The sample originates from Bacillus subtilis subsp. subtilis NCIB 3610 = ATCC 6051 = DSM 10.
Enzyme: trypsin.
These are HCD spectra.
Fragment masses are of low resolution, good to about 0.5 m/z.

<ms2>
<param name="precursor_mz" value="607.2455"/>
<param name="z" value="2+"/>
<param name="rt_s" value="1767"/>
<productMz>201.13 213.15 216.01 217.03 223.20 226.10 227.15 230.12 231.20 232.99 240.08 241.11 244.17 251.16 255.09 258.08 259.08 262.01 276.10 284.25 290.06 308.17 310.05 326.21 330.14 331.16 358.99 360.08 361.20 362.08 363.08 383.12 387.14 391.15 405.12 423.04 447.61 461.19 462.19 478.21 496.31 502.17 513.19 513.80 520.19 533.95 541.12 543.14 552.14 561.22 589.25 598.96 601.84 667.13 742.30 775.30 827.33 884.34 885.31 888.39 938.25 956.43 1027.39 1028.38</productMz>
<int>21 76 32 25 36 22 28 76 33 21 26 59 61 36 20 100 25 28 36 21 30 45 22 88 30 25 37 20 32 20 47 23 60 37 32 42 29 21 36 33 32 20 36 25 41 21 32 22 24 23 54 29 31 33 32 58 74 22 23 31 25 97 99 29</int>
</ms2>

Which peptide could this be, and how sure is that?
WAEC[+57.0215]FDEEK 99%

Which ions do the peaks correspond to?
ion	m/z
y2	276.10
y3	405.12
y4	520.19
y5	667.13
y6	827.33
y7	956.43
y8	1027.39
b2	258.08
b3	387.14
b7	938.25
y4-H2O	502.17
b2-H2O	240.08
a2	230.12
y8 M+1	1028.38

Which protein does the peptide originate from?
UPF0157 protein YqkA (yqkA, P54564), residues 163 to 171.